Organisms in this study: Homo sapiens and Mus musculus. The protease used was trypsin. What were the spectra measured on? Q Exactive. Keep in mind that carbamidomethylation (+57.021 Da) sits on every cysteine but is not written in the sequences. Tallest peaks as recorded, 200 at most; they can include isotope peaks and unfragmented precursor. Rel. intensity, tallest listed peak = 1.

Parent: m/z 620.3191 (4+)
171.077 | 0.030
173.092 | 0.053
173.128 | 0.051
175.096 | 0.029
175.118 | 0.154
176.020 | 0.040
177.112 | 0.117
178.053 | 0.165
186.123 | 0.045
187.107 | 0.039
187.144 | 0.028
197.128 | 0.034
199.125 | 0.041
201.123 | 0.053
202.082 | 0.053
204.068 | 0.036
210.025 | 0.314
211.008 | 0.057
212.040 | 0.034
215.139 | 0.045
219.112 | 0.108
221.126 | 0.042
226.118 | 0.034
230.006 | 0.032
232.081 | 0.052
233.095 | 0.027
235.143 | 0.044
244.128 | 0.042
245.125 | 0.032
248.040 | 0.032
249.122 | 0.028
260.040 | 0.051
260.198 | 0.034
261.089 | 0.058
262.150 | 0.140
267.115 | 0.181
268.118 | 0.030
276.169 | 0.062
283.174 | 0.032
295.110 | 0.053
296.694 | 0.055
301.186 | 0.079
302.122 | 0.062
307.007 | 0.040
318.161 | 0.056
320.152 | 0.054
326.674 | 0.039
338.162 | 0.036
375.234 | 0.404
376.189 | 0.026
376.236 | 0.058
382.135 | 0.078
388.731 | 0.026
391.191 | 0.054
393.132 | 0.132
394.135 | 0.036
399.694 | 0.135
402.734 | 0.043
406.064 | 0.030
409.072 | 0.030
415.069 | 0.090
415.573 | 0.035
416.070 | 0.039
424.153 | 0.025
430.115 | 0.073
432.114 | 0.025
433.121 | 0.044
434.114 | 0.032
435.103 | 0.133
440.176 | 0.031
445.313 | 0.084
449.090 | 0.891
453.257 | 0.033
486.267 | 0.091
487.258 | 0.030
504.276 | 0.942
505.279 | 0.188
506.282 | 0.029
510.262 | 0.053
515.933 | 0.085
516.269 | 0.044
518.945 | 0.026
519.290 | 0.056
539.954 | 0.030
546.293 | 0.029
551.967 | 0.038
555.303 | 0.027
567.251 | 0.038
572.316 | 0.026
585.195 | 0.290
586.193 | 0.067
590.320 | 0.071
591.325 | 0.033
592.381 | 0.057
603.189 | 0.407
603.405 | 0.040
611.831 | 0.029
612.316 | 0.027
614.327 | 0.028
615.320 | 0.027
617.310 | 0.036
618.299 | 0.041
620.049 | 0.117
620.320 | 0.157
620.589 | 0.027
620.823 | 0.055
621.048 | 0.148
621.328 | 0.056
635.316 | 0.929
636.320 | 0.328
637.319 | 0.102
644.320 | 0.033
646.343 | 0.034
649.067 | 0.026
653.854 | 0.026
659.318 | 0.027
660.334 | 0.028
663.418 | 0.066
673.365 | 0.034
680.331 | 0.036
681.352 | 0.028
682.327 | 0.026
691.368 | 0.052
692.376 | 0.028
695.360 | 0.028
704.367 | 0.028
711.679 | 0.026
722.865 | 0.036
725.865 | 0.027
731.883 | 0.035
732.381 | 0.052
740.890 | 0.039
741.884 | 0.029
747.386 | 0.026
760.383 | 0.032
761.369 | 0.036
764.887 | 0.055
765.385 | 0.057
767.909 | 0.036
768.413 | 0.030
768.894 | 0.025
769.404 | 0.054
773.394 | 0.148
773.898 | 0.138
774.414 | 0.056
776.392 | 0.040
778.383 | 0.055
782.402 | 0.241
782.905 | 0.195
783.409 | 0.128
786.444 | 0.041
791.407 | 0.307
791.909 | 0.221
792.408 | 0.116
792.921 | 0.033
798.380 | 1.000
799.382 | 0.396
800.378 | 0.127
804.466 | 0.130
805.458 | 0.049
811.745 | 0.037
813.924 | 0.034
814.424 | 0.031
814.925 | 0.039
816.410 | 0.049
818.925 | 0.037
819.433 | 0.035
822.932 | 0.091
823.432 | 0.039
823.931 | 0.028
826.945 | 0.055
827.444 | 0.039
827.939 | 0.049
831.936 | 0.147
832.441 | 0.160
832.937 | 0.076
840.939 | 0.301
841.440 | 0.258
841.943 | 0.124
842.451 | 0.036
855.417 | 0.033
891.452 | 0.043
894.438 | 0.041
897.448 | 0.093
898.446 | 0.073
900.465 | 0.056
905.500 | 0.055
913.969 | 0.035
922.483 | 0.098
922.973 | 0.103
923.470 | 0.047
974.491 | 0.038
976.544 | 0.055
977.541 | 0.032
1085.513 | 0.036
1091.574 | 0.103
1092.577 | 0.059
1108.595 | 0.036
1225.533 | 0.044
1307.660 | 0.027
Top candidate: FKDKATLTADKSSSTVYMELSR, 99%
Elemental formula: C107H176N28O37S
Mass error: +0.0 ppm
Neutral mass: 2477.247 Da
Order not fixed by the main ion series: F1-K2, D3-K4, K11-S12
Ion assignments: 798.380: y6 | 504.276: y4 | 635.316: y5 | 375.234: y3 | 799.382: y6 13C | 636.320: y5 13C | 791.407: b15++ | 840.939: b16++ | 841.440: b16++ 13C | 782.402: b15-H2O++ | 791.909: b15++ 13C | 782.905: b15-H2O++ 13C | 505.279: y4 13C | 267.115: YM-CO internal | 832.441: b16-H2O++ 13C | 620.320: precursor++++ | 175.118: y1 | 831.936: b16-H2O++ | 262.150: y2 | 399.694: y6++ | 804.466: b7 | 783.409: b15-H2O++ 13C2 | 800.378: y6 13C2 | 841.943: b16++ 13C2 | 792.408: b15++ 13C2 | 1091.574: b10 | 637.319: y5 13C2 | 922.483: b17++ | 897.448: y7 | 486.267: y4-H2O | 301.186: KAT internal | 832.937: b16-H2O++ 13C2 | 898.446: y7 13C | 590.320: b5 | 276.169: b2 | 1092.577: b10 13C | 376.236: y3 13C | 261.089: ME internal | 519.290: b4 | 318.161: y5++ | 976.544: b9 | 905.500: b8 | 173.092: AT internal | 295.110: YM internal | 201.123: TV internal | 691.368: b6 | 732.381: b14-H2O++ 13C | 173.128: TV-CO internal | 215.139: TL internal | 402.734: b7++ | 244.128: y4-NH3++ | 786.444: b7-H2O | 894.438: y16++ | 740.890: b14++ | 617.310: y5-H2O | 842.451: b16++ 13C3 | 731.883: b14-H2O++ | 913.969: b17-NH3++ | 673.365: b6-H2O | 197.128: TL-H2O internal | 453.257: b8++ | 591.325: b5 13C | 977.541: b9 13C | 283.174: KAT-H2O internal | 245.125: y2-NH3 | 268.118: YM-CO internal 13C | 546.293: b10++ | 506.282: y4 13C2 | 692.376: b6 13C | 187.144: TL-CO internal | 615.320: b17+++ | 233.095: ME-CO internal | 653.854: b12++ | 572.316: b5-H2O | 424.153: YME internal